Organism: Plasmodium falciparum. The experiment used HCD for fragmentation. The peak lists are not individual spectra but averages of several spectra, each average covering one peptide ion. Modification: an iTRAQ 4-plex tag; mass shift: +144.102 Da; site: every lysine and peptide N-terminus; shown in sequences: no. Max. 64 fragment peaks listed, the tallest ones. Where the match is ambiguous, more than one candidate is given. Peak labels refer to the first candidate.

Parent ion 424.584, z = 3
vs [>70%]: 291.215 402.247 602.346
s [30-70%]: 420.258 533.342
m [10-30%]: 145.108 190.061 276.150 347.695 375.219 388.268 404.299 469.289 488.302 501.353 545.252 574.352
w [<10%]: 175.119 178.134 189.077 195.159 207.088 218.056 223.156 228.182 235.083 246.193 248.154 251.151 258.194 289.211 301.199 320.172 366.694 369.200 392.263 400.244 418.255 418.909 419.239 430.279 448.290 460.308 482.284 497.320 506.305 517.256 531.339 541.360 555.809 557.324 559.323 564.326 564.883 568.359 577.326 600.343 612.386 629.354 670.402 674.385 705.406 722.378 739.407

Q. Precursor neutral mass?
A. M = (m/z − 1.00728) × 3 = 1270.730 Da.

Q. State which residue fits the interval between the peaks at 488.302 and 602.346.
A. A gap of 114.044 fits asparagine (N), residue mass 114.043.

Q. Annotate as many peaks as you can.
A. 145.108 tag ion, 223.156 int HL-CO, 248.154 a1+, 251.151 int HL, 276.150 b1+, 291.215 y1+, 375.219 b2+, 402.247 y2-H2O+, 418.909 parent-NH3+++, 419.239 parent-NH3+++ iso1, 420.258 y2+, 460.308 a3+, 488.302 b3+, 533.342 y3+, 574.352 a4+, 602.346 b4+, 670.402 y4+, 722.378 b5-NH3+, 739.407 b5+

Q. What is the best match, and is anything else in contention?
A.
- MVINHLEK - 99%